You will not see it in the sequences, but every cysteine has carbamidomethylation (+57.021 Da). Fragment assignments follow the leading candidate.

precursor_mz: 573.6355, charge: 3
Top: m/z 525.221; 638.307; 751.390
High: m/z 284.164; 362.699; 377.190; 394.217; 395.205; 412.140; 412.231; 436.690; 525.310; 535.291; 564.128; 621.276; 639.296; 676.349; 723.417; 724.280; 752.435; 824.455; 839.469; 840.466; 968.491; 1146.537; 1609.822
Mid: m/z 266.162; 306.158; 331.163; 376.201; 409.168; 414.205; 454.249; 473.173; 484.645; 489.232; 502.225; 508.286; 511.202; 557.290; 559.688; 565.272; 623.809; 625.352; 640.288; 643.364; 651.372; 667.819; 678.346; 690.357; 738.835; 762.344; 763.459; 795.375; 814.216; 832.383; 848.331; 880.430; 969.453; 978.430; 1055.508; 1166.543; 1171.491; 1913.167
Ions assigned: y3 +QHK = 412.231 | y4 +I = 525.310 | y6 +NL = 752.435 | y7 +S = 839.469 | b3 +NCH = 412.140 | b4 +L = 525.221 | b5 +L = 638.307 | b6 +I = 751.390 | b6++ = 376.201 | b7 +E = 880.430 | y2-H2O = 266.162 | y3-H2O = 394.217 | y3-NH3 = 395.205 | y4-NH3 = 508.286 | b5-NH3 = 621.276
Match: NCHLLIESNLIQHK
Match probability: 0.99
Modified residues: only the fixed ones; Chemical formula: C74H123N23O22S; Monoisotopic mass: 1717.8934 Da; Intensity explained: 37%; Order taken from the database: N1-H3, N9-L10, Q12-K14

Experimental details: The sample under study is from Mus musculus. Conditions of this sample: material: sperm from caudal epididymis; time: 8 weeks old; multiplexed genotypes: Tmem232 knockout and wild type. Enzyme: trypsin. Acquired on timsTOF Pro. Where isotope peaks gave a fragment's charge, it was converted to its singly charged m/z.